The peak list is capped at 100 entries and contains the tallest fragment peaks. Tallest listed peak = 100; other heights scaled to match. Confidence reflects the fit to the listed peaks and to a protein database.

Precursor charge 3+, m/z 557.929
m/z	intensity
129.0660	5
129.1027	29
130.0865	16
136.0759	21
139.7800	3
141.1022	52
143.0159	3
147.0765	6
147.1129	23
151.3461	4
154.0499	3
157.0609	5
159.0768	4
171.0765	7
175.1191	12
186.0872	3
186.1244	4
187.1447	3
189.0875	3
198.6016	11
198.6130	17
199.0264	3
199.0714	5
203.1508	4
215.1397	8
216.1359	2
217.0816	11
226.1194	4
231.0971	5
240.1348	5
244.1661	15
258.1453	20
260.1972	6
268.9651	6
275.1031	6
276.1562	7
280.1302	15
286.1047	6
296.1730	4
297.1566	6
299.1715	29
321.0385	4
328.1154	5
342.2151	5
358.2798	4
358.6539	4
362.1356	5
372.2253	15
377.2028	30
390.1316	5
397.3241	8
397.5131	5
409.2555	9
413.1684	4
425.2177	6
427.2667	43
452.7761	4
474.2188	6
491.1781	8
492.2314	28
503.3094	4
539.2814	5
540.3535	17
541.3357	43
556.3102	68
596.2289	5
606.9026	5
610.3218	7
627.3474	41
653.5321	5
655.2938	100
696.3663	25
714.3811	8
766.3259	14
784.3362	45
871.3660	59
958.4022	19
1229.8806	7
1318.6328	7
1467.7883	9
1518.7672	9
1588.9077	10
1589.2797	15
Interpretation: (cam)-KQIEASSSEYDTEK [75%]; else K(cam)QIEASSSEYDTEK [15%]
The fragments leave the site open.
From protein: Chaperonin GroEL (groL, A0A0B7GQ81)
Residues: 350-363
Fragment ions for the first candidate: 129.10 y1-H2O, 130.09 y1-NH3, 136.08 imm Y, 147.11 y1, 159.08 AS internal, 186.12 b1, 189.09 SE-CO internal, 199.07 SE-H2O internal, 217.08 SE internal, 231.10 TE internal, 258.15 y2-H2O, 276.16 y2, 296.17 b2-H2O, 297.16 b2-NH3, 377.20 y3, 409.26 b3-H2O, 427.27 b3, 474.22 y4-H2O, 492.23 y4, 539.28 b4-NH3, 556.31 b4, 610.32 b5-NH3, 627.35 b5, 655.29 y5, 696.37 b6-H2O, 714.38 b6, 766.33 y6-H2O, 784.34 y6, 871.37 y7, 958.40 y8

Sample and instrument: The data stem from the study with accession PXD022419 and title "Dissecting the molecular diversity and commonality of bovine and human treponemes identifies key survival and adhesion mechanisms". Digestion of the proteins employed trypsin. Recorded on Q Exactive.